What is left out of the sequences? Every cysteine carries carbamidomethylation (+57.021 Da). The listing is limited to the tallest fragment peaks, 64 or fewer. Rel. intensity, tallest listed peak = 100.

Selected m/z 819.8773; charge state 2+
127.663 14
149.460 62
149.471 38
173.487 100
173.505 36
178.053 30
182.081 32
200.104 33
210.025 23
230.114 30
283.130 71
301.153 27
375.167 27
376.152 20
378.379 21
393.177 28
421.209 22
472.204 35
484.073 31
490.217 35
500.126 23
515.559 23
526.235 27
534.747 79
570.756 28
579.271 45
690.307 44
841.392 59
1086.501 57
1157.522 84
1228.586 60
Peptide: NRQENAQSSAAAQTY (confidence 90%)
Mods: none
Formula: C65H103N23O27
Mass error: +0.4 ppm
Share of listed intensity explained: 51%
Cleavages seen: 6 of 14
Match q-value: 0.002
Protein match: Linker for activation of T-cells family member 2 (Lat2, Q9JHL0)
Organism: Mus musculus
Precursor neutral mass: 1637.740 Da
Stretches of unproven order: N1-Q7, S8-A10
Assignments: {"182.08": "y1", "283.13": "y2", "841.39": "b7", "1086.50": "b10", "1157.52": "b11", "579.27": "b11^2+", "1228.59": "b12", "393.18": "y3-H2O", "534.75": "b10-H2O^2+", "570.76": "b11-NH3^2+", "200.10": "int. AQ", "230.11": "int. QT", "301.15": "int. AQT"}

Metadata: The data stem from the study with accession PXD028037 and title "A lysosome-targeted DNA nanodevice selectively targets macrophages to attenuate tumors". The sample was prepared from Mus musculus. Cells lysed in 4% sodium deoxycholate, reduced with DTT, alkylated with iodoacetamide, trypsin digested overnight, SDC removed by TFA precipitation, desalted on Oasis HLB µElution plate; LC-MS/MS on Orbitrap Fusion Lumos. Cleaved with trypsin. Note that the data were acquired on Orbitrap Fusion Lumos with HCD fragmentation.